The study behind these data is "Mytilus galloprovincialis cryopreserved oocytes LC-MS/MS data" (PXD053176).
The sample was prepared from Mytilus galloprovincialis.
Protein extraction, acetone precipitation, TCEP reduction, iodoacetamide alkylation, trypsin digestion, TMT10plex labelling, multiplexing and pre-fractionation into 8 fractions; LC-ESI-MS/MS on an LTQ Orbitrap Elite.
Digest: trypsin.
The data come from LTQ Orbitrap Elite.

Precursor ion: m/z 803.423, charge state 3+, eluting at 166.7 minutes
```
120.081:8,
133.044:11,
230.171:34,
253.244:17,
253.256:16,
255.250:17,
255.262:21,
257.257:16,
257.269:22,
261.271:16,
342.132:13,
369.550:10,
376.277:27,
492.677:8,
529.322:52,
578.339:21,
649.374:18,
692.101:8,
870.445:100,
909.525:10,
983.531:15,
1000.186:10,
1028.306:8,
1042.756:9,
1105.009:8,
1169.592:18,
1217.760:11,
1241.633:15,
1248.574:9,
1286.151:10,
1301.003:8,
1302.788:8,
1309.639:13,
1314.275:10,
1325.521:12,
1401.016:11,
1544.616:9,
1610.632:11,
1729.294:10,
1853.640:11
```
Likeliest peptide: [+229.1629]-LGEPEDIADAC[+57.0215]VFLASDK[+229.1629]
Match confidence: strong, 90%
PTMs: a TMT 6/10/11-plex tag on the N-terminus, carbamidomethylation on C11 and a TMT 6/10/11-plex tag on K18
Elemental formula: C100[13C]8H172N22[15N]2O35S
Calculated monoisotopic mass: 2407.2347 Da
Matched intensity: 50%
Cleavages seen: 8 of 17
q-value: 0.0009
From protein: (3R)-3-hydroxyacyl-CoA dehydrogenase (MGAL_10B084189, A0A8B6CCU6)
Residues: 226-243
Taxon: Mytilus galloprovincialis
Neutral mass: 2407.247 Da
Order not shown by the fragments: L1-E3, P4-D6, A8-D9, A10-V12, F13-L14, S16-D17
Peaks accounted for:
```
120.081:8 [immonium F],
133.044:11 [immonium C(cam)],
230.171:34 [whole tag],
253.244:17 [?],
253.256:16 [?],
255.250:17 [?],
255.262:21 [?],
257.257:16 [?],
257.269:22 [?],
261.271:16 [?],
342.132:13 [int. PED],
369.550:10 [?],
376.277:27 [y1],
492.677:8 [?],
529.322:52 [b3],
578.339:21 [y3],
649.374:18 [y4],
692.101:8 [?],
870.445:100 [b6],
909.525:10 [y6],
983.531:15 [b7],
1000.186:10 [?],
1028.306:8 [?],
1042.756:9 [?],
1105.009:8 [?],
1169.592:18 [b9],
1217.760:11 [?],
1241.633:15 [?],
1248.574:9 [?],
1286.151:10 [?],
1301.003:8 [?],
1302.788:8 [?],
1309.639:13 [?],
1314.275:10 [?],
1325.521:12 [?],
1401.016:11 [?],
1544.616:9 [?],
1610.632:11 [?],
1729.294:10 [?],
1853.640:11 [?]
```